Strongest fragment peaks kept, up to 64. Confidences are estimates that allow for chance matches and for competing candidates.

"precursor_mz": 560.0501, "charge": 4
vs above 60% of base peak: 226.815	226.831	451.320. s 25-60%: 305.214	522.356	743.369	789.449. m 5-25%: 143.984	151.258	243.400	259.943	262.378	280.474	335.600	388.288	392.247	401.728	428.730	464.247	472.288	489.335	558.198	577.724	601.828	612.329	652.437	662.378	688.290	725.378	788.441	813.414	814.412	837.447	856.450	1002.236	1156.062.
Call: (tmtpro)-YGSMIAAM(ox)GVEDAVAK(tmtpro) - 0.70; (tmtpro)-YGSMLAAM(ox)GVEDAVAK(tmtpro) - 0.20
Mass alone cannot separate the I and L versions.
Identified fragments under the best match: y1 +K(tmtpro) = 451.320, y2 +A = 522.356, b3 +(tmtpro)-YGS = 612.329, b4 +M = 743.369, b5 +I = 856.450, cleaved tag = 305.214

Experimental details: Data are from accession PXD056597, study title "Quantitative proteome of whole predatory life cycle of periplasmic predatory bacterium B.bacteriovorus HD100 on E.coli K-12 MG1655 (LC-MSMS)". Sample from Bdellovibrio bacteriovorus HD100. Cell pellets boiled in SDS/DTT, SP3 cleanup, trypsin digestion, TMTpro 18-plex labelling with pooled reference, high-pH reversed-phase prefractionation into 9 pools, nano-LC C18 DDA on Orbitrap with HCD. For digestion, trypsin was used. The instrument in this experiment was Orbitrap Fusion Lumos.